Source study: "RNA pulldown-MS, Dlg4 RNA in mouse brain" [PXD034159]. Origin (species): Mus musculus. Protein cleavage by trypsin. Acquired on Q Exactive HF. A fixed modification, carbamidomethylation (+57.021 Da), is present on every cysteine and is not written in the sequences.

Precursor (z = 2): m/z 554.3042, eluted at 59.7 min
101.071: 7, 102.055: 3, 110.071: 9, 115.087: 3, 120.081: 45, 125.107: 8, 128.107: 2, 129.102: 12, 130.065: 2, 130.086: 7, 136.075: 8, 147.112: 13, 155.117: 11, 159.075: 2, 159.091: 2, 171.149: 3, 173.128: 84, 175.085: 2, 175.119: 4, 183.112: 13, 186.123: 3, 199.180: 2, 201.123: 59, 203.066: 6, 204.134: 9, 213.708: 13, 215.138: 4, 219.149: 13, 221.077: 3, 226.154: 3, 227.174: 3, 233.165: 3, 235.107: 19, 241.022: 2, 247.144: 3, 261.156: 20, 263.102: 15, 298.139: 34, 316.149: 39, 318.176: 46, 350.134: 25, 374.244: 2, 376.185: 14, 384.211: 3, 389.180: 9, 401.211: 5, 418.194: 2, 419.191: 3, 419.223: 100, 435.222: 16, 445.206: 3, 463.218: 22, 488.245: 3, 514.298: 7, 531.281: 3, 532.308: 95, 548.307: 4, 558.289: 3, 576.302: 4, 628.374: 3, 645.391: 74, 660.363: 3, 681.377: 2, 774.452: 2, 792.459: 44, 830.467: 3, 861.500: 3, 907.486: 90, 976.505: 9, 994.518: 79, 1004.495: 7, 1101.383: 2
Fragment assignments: y_1 +K at 147.112, y_2 +G at 204.134, y_3 +G at 261.156, y_4 +G at 318.176, y_5 +T at 419.223, y_6 +I at 532.308, y_7 +L at 645.391, y_8 +F at 792.459, y_9 +D at 907.486, y_10 +S at 994.518, b_2 +LS at 201.123, b_3 +D at 316.149, b_4 +F at 463.218, b_5 +L at 576.302, y_1-H2O at 129.102, y_1-NH3 at 130.086, y_2-H2O at 186.123, y_5-H2O at 401.211, y_6-H2O at 514.298, y_8-H2O at 774.452, y_10-H2O at 976.505, b_2-H2O at 183.112, b_3-H2O at 298.139, b_4-H2O at 445.206, b_5-H2O at 558.289, a_2 at 173.128, a_4 at 435.222, a_5 at 548.307, int. TG at 159.075, int. LI-CO at 199.180, int. SD at 203.066, int. IT at 215.138, int. LI at 227.174, int. DF-CO at 235.107, int. DF at 263.102, int. SDF at 350.134, int. FLI at 374.244, int. DFL at 376.185, imm(F) at 120.081
Proposed peptide: LSDFLITGGGK - almost certain, 99%
Modified residues: none
Monoisotopic mass: 1106.5972 Da
Precursor error: -3.0 ppm
Intensity explained: 87%
Bonds covered: 10 of 10
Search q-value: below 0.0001
From protein: Signal-induced proliferation-associated 1-like protein 1 (Sipa1l1, Q8C0T5)
Protein's organism: Mus musculus
Observed mass: 1106.594 Da